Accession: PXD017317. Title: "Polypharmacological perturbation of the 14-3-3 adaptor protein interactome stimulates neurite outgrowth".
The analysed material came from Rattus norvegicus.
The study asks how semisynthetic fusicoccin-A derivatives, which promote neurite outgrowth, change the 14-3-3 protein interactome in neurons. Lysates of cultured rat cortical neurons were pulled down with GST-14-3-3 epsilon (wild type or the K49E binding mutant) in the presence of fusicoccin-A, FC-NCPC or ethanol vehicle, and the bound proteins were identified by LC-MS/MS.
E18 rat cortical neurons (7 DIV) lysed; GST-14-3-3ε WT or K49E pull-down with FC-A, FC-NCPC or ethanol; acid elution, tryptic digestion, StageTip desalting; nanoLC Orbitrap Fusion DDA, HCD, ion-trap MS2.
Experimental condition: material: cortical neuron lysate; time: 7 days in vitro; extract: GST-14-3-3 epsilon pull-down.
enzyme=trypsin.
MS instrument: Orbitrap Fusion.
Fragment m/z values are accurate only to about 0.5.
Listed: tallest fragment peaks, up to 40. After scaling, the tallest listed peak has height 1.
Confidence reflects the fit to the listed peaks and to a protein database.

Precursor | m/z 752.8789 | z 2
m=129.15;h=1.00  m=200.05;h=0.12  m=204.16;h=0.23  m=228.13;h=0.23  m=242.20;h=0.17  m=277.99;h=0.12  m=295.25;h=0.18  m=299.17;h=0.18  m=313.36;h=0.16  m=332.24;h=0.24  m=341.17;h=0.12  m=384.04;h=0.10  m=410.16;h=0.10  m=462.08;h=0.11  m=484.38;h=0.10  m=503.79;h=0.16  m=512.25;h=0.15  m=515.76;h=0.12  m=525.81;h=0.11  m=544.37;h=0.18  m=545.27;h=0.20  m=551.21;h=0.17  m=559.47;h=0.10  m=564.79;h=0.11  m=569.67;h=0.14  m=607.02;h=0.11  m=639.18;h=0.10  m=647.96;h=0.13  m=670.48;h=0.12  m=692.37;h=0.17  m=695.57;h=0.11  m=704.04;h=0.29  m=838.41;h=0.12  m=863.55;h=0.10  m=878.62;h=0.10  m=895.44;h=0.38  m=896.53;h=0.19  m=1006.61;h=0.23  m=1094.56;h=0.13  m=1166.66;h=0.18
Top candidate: LKAAQGPAGS[Phospho]PDKGK
ID confidence: very high, 98%
PTMs: phosphorylation on S10; Calculated mass: 1503.7447 Da; Precursor error: -0.9 ppm; Bond coverage: 6 of 14; Protein match: SRC kinase signaling inhibitor 1 (Srcin1, Q9QXY2); Residues the ladder does not order: L1-K2, A4-Q5, G6-S10, P11-D12, G14-K15
Marked peaks: 129.15 = y1-H2O; 204.16 = y2; 242.20 = b2; 295.25 = b3-H2O; 313.36 = b3; 332.24 = y3; 484.38 = a5; 512.25 = b5; 544.37 = y5; 670.48 = y7-H3PO4; 704.04 = prec-H3PO4 2+; 838.41 = y9-H3PO4; 863.55 = b10-H3PO4; 895.44 = y10-H3PO4; 896.53 = y10-H3PO4 13C; 1094.56 = y12-H3PO4